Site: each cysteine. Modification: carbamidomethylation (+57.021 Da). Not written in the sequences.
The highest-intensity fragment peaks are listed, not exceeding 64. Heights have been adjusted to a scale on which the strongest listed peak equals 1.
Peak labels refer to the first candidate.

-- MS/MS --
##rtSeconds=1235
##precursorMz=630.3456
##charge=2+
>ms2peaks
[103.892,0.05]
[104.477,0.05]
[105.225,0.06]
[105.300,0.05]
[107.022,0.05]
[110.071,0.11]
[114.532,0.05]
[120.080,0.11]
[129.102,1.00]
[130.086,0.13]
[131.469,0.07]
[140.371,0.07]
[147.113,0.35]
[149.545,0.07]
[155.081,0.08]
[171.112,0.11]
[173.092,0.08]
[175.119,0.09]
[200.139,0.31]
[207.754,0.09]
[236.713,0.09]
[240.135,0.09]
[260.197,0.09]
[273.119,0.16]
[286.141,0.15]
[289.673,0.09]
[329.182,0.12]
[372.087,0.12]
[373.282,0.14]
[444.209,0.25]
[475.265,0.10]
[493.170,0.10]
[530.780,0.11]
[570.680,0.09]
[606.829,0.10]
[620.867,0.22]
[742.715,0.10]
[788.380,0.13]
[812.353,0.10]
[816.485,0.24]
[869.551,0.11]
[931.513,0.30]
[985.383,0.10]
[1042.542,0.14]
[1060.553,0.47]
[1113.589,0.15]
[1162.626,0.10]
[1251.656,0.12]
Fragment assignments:
129.102 y1-H2O
130.086 y1-NH3
147.113 y1
200.139 b2
260.197 y2
329.182 b3
373.282 y3
444.209 b4
530.780 y9^2
816.485 y7
931.513 y8
1042.542 y9-H2O
1060.553 y9
1113.589 b10
Best hit: AKEN(deam)EKADLLK (near certain)
Elemental formula: C54H94N14O20
Theoretical neutral mass: 1258.6769 Da
Explained intensity: 54%
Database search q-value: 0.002
Protein match: Uncharacterized protein (CUB97_08005, A0A2D3M5J7)
Position in protein: 505-515
Organism: Prevotella intermedia
Observed mass: 1258.677 Da
Order taken from the database: A1-K2, E5-D8

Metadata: The material is from Prevotella intermedia ATCC 25611 = DSM 20706. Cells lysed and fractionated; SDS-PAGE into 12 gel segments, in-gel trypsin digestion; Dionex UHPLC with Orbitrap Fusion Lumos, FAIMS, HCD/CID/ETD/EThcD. Experimental condition: strain: ATCC 25611. Peptides were produced with trypsin as the protease. Recorded on Orbitrap Fusion Lumos.